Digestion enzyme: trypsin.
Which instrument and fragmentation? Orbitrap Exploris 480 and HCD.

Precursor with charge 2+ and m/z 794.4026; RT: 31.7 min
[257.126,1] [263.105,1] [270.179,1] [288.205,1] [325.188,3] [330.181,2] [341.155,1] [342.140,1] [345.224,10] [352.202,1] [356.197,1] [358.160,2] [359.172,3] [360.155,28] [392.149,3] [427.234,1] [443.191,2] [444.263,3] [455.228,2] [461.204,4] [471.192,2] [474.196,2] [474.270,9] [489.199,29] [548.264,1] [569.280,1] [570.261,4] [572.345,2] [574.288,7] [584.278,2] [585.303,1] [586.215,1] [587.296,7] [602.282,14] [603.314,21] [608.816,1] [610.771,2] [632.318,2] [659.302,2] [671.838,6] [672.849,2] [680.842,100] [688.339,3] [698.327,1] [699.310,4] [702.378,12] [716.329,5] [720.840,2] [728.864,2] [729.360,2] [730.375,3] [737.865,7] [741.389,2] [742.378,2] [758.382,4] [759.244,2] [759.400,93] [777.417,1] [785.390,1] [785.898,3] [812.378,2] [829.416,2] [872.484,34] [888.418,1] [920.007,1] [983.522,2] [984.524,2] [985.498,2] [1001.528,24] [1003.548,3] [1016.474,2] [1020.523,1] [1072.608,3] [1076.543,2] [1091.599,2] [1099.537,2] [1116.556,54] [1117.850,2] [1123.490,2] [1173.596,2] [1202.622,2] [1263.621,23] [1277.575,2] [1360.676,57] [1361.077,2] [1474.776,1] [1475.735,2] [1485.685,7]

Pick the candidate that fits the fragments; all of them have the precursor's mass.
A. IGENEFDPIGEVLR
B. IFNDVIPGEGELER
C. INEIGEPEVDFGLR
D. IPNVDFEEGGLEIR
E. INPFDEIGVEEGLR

E - INPFDEIGVEEGLR.

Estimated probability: 0.99
Identified fragments: 680.84 = y12++, 759.40 = y7+, 1360.68 = y12+, 1116.56 = y10+, 872.48 = y8+, 489.20 = internal PFDE, 360.16 = internal PFD, 1001.53 = y9+, 1263.62 = y11+, 603.31 = y5+, 602.28 = internal PFDEI, 702.38 = y6+, 345.22 = y3+, 474.27 = y4+, 737.87 = y13++, 671.84 = y12-H2O++, 716.33 = b6+, 570.26 = b5-NH3+, 699.31 = b6-NH3+, 359.17 = internal NPF, 785.90 = parent-NH3++, 392.15 = internal FDE, 325.19 = b3+, 812.38 = b7-NH3+, 729.36 = y13-NH3++, 728.86 = y13-H2O++, 829.42 = b7+, 659.30 = internal PFDEIG, 358.16 = internal DEI, 984.52 = y9-H2O+ isotope, 632.32 = y11++, 983.52 = y9-H2O+, 474.20 = internal NPFD, 1099.54 = y10-NH3+, 455.23 = b4-NH3+, 741.39 = y7-H2O+, 742.38 = y7-NH3+, 985.50 = b9+, 569.28 = b5-H2O+, 288.21 = y2+, 263.11 = internal FD, 785.39 = parent-H2O++, 270.18 = internal IGV, 585.30 = y5-H2O+